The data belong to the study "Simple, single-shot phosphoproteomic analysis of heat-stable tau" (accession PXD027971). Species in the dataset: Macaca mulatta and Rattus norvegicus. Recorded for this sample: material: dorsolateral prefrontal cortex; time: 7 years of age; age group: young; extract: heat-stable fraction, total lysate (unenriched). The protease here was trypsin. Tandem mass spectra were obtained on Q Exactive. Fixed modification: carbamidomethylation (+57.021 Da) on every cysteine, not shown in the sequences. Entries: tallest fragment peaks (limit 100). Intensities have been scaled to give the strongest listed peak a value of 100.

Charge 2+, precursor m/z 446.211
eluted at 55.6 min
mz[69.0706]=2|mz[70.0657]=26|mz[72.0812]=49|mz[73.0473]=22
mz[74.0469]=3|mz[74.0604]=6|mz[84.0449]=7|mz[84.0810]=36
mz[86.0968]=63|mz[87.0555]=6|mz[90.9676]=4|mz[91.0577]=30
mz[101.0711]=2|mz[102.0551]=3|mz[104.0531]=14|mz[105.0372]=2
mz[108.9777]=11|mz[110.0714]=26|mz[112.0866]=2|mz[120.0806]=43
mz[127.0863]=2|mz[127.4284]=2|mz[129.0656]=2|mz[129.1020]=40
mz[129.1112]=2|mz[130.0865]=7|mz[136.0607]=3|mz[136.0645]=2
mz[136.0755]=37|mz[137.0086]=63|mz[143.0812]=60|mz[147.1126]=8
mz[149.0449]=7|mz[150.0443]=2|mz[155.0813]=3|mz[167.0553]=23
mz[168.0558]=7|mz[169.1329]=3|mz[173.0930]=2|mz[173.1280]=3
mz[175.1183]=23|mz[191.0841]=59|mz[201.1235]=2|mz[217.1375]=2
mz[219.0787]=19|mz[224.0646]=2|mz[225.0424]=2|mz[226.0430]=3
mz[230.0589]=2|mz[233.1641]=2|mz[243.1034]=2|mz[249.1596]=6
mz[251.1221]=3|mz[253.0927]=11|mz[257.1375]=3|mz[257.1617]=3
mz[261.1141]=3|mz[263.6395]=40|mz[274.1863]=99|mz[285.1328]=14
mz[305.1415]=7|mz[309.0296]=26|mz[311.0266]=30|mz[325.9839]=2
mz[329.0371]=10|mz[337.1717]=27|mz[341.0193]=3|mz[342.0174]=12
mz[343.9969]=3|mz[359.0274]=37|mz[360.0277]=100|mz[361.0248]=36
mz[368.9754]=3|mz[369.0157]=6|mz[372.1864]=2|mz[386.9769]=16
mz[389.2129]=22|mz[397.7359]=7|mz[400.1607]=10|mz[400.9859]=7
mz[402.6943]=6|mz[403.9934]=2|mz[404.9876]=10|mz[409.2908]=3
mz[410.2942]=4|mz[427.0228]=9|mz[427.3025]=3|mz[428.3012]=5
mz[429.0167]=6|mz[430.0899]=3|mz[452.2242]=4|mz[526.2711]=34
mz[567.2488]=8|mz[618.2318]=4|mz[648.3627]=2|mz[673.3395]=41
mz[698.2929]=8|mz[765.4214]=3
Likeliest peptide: SMFHDVR
ID confidence: 99%
PTMs: none; Theoretical neutral mass: 890.4069 Da; Intensity explained: 36%; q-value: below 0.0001; Neutral mass: 890.407 Da
Peak annotations: 274.1863 y2+; 191.0841 a2+; 72.0812 V immonium; 120.0806 F immonium; 673.3395 y5+; 263.6395 y4++; 526.2711 y4+; 337.1717 y5++; 110.0714 H immonium; 175.1183 y1+; 389.2129 y3+; 219.0787 b2+; 104.0531 M immonium; 400.1607 internal FHD; 402.6943 y6++; 618.2318 b5+; 257.1617 y2-NH3+; 112.0866 R-NH3 immonium; 372.1864 y3-NH3+; 243.1034 b4-H2O++